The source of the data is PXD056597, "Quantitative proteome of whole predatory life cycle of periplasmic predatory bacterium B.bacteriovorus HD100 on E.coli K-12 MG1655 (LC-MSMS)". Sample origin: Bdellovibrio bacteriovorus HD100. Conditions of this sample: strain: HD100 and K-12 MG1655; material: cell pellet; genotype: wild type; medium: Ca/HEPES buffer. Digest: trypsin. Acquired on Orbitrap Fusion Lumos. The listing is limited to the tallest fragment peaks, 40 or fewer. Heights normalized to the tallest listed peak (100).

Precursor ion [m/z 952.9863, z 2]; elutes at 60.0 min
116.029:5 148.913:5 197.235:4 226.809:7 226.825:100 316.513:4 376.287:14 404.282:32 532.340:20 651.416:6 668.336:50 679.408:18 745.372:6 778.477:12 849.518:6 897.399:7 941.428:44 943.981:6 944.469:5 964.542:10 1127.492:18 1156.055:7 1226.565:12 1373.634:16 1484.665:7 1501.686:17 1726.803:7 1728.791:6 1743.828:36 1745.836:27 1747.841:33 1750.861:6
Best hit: (+304.21)-VQFVADTGDTQTYR
Estimated probability: 99%
PTMs: a TMTpro tag on the N-terminus | Molecular formula: C77[13C]7H130N20[15N]2O28 | Calculated mass: 1903.9600 Da | Precursor mass error: -1.0 ppm | Explained intensity: 53% | Bond coverage: 7 of 13 | Organism: Bdellovibrio bacteriovorus
Labelled peaks: a1 = 376.287, b1 = 404.282, b2 = 532.340, a3 = 651.416, y5 = 668.336, b3 = 679.408, b4 = 778.477, b5 = 849.518, y8 = 941.428, p-H2O++ = 943.981, p-NH3++ = 944.469, b6 = 964.542, y10 = 1127.492, y11 = 1226.565, y12 = 1373.634, y13-NH3 = 1484.665, y13 = 1501.686